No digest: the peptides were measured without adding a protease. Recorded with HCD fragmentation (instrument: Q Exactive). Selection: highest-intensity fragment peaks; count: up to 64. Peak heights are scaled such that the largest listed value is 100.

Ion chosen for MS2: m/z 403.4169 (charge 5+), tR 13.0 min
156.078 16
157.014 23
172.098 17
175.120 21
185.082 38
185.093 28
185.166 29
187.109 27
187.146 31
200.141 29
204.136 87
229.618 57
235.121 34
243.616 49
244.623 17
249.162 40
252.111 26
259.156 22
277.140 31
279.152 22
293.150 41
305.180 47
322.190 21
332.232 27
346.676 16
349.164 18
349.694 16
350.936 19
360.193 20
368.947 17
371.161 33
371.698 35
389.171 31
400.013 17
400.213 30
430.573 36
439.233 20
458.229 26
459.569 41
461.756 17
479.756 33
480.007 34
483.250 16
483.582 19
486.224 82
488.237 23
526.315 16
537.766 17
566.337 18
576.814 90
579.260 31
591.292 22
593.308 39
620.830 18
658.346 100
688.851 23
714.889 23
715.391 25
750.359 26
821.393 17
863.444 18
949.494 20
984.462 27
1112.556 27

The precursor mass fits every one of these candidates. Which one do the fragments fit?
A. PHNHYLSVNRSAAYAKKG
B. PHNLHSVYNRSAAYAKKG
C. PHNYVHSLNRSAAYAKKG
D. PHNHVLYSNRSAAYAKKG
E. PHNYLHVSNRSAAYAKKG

Which one? D, PHNHVLYSNRSAAYAKKG.

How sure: 0.99
Peaks accounted for: 658.346 is y12²⁺; 576.814 is y11²⁺; 204.136 is y2; 486.224 is b4; 243.616 is b4²⁺; 293.150 is b5²⁺; 459.569 is b12³⁺; 235.121 is b2; 389.171 is internal HNH; 400.213 is prec-NH3⁵⁺ 13C; 332.232 is y3; 187.109 is y2-NH3; 458.229 is a4; 715.391 is y13²⁺ 13C; 688.851 is b12²⁺; 714.889 is y13²⁺; 488.237 is internal HNHV; 439.233 is y12³⁺; 949.494 is y17-H2O²⁺; 483.582 is b13³⁺ 13C; 349.164 is b3; 566.337 is y5; 400.013 is prec-NH3⁵⁺; 349.694 is b6²⁺; 483.250 is b13³⁺